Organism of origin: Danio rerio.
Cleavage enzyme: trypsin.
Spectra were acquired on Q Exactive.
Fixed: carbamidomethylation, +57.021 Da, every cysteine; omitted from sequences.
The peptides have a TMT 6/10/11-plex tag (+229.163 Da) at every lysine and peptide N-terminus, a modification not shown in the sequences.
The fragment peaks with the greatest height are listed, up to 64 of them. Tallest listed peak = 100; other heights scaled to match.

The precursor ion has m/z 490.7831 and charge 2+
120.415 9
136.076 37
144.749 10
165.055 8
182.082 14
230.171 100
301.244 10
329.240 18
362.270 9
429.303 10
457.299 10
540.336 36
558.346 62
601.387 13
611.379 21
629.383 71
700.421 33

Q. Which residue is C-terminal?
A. Tyrosine (Y)

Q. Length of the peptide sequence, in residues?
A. 8 residues in total.

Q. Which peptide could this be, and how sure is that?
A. VGATAAVY (confident, 99%)

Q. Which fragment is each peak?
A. immonium Y 136.076; y1 182.082; whole tag 230.171; a1 301.244; b1 329.240; a3 429.303; b3 457.299; b4-18 540.336; b4 558.346; a5 601.387; b5-18 611.379; b5 629.383; b6 700.421

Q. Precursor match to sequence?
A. Calculated m/z 490.7843 implies an error of -2.5 ppm.

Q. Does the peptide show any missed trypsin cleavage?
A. No site was missed.

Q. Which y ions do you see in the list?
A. y1.

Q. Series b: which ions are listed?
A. b1, b3, b4, b5 and b6.